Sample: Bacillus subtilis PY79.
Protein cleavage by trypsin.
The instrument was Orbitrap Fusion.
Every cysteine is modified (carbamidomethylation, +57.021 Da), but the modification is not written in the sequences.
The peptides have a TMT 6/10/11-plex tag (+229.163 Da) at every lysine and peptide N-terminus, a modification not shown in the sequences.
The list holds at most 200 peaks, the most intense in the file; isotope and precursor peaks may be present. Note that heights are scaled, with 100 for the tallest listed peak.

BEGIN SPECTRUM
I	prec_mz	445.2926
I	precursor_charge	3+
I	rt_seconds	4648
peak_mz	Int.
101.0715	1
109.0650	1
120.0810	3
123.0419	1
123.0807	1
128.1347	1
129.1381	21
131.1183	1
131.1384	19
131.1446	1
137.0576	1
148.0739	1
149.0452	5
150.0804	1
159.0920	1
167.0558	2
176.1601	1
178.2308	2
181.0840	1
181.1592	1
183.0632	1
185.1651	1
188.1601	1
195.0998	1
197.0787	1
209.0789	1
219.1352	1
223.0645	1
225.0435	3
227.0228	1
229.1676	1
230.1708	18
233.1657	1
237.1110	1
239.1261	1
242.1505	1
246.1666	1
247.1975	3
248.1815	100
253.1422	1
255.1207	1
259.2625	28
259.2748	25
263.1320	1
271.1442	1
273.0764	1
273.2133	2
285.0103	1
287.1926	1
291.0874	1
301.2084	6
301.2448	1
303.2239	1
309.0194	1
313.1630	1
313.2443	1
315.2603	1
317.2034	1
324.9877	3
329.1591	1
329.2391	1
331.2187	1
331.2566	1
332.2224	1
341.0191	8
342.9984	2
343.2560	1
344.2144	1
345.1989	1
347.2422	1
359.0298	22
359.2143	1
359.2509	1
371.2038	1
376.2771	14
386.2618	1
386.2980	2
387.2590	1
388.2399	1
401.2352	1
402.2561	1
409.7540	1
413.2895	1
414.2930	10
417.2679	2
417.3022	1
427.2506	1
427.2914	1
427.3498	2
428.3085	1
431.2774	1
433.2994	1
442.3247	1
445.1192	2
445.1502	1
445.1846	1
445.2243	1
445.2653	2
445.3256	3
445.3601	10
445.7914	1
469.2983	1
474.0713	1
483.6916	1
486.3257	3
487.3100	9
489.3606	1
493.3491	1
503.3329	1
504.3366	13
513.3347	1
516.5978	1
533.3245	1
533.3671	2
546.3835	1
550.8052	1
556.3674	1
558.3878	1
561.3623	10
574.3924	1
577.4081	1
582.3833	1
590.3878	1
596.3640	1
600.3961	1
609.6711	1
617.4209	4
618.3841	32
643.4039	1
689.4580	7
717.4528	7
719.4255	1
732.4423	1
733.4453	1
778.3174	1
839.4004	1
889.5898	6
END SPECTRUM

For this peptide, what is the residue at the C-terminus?
Lysine (K)

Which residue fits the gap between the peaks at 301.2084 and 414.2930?
The residue matching the gap of 113.0846 is leucine or isoleucine (L/I), residue mass 113.0841.

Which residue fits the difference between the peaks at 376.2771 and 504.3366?
The gap equals 128.0595 and corresponds to glutamine (Q), which has a residue mass of 128.0586.

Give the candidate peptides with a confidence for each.
ALFGVLQK
Assignment confidence: 99%

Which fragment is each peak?
618.3841 b4 | 129.1381 tag reporter | 131.1384 tag reporter | 230.1708 cleaved tag | 376.2771 y1 | 504.3366 y2 | 561.3623 b3 | 414.2930 b2 | 487.3100 y2-NH3 | 689.4580 a5 | 717.4528 b5 | 301.2084 b1 | 617.4209 y3 | 486.3257 y2-H2O | 120.0810 imm F | 273.2133 a1 | 386.2980 a2 | 533.3671 a3 | 590.3878 a4 | 131.1446 tag reporter | 101.0715 imm Q | 359.2509 y1-NH3 | 128.1347 tag reporter | 600.3961 y3-NH3 | 387.2590 y5++

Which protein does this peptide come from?
PTS system glucose-specific EIICBA component (ptsG, P20166), residues 4 to 11.

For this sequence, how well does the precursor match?
The theoretical value, m/z 445.2918, yields a relative error of +1.8 ppm.

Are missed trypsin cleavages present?
No.

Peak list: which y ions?
y1, y2, y3 and y5.